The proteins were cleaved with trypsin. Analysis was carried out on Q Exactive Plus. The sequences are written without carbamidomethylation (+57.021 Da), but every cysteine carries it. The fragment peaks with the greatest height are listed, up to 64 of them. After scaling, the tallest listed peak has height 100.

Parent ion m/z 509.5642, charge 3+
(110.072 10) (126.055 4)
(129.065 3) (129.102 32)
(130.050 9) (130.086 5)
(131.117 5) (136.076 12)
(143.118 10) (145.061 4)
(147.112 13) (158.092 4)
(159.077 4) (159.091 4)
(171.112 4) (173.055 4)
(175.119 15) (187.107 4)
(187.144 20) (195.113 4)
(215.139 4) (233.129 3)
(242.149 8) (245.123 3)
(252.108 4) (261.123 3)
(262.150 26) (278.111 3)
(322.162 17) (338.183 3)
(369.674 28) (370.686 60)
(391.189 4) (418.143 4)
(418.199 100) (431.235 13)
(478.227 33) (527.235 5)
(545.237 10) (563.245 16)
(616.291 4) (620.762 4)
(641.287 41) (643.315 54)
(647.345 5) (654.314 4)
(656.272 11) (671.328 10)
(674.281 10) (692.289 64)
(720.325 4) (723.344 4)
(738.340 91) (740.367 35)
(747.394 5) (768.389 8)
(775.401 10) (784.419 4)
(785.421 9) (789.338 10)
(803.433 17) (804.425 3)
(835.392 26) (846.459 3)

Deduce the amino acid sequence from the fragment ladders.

The precursor is at m/z 509.5642, its charge is 3+, and its neutral mass is 1525.671 Da.

y series, read from the C-terminus, starting from water plus a proton (19.018):
y1 175.119: +156.101 = R
y2 262.150: +87.031 = S
y3 391.189: +129.039 = E
y4 478.227: +87.038 = S
y5 641.287: +163.060 = Y
y6 738.340: +97.053 = P
y7 835.392: +97.052 = P
From the last y ion to the whole peptide (MH+): 691.29 = a gap that this step does not resolve

b ladder as read from the N-terminus, with a proton (1.007) as the base:
b? 563.245: +562.238 = a gap that this step does not resolve
b? 692.289: +129.044 = E
b? 789.338: +97.049 = P

These singly charged ions give only part of the sequence: [562.238 Da]EPPYSESR.

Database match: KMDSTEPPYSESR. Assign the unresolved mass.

562.238 Da is KMDST, whose residues add up to 562.242.
Total: 1525.672 Da calculated, 1525.671 Da from the precursor.

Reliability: very high, 99%
Assigned peaks: y(7)^2+ (418.199); y(6) (738.340); b(6) (692.289); y(5) (641.287); y(4) (478.227); y(6)^2+ (369.674); y(2) (262.150); y(7) (835.392); b(5) (563.245); y(1) (175.119); Y immonium (136.076); b(7) (789.338); b(6)-H2O (674.281); b(5)-H2O (545.237); internal-PP (195.113); y(6)-H2O (720.325); y(3) (391.189); y(1)-NH3 (158.092); internal-PY (261.123); y(2)-NH3 (245.123); internal-PY-CO (233.129)